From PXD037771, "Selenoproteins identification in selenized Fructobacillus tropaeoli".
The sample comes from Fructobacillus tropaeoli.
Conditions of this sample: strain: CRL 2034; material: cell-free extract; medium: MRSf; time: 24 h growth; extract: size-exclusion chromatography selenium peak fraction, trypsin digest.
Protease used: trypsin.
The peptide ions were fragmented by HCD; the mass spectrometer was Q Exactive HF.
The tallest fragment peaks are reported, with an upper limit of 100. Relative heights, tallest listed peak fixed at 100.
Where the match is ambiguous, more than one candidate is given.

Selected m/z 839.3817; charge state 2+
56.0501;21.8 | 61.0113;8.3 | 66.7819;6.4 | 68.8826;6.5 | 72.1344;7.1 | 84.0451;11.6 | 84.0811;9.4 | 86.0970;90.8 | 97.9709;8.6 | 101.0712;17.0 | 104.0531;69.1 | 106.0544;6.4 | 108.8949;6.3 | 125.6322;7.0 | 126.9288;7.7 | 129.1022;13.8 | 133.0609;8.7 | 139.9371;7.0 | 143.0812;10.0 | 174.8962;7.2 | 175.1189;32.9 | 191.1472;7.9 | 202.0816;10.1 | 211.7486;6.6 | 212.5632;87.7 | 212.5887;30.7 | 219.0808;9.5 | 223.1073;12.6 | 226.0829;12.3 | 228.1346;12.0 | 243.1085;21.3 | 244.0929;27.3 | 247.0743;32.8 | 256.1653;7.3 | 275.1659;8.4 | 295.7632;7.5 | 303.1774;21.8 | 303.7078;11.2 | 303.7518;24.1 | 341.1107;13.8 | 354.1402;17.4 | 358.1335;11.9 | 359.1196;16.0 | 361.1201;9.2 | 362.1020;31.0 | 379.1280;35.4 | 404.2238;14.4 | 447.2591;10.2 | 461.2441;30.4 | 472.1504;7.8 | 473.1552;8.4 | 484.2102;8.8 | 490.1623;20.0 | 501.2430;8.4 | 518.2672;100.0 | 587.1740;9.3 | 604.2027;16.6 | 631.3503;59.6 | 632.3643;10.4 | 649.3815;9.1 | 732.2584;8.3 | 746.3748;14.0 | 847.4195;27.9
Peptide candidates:
- MDDQNQVTDLGGTQR - confident
Mods: none; Formula: C65H108N22O28S; Bond coverage: 13 of 14; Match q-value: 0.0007; Source protein: CTP synthase (pyrG, A0A3F3H0R7); Location: 422-436; Measured neutral mass: 1676.749 Da; Specificity: one end was not made by the enzyme; Residues whose order the peaks leave open: M1-D2
Ion assignments:
* 518.2672 = y5
* 86.0970 = Imm-L/I
* 104.0531 = Imm-M
* 631.3503 = y6
* 175.1189 = y1
* 247.0743 = b2
* 362.1020 = b3
* 461.2441 = y4
* 847.4195 = y8
* 244.0929 = int DQ
* 303.1774 = y2
* 243.1085 = int QN
* 490.1623 = b4
* 101.0712 = Imm-Q
* 604.2027 = b5
* 359.1196 = int DDQ
* 404.2238 = y3
* 746.3748 = y7
* 228.1346 = int QV
* 358.1335 = int DQN
* 84.0451 = Imm-Q-17
* 219.0808 = a2
* 587.1740 = b5-17
* 501.2430 = y5-17
* 732.2584 = b6
* 472.1504 = b4-18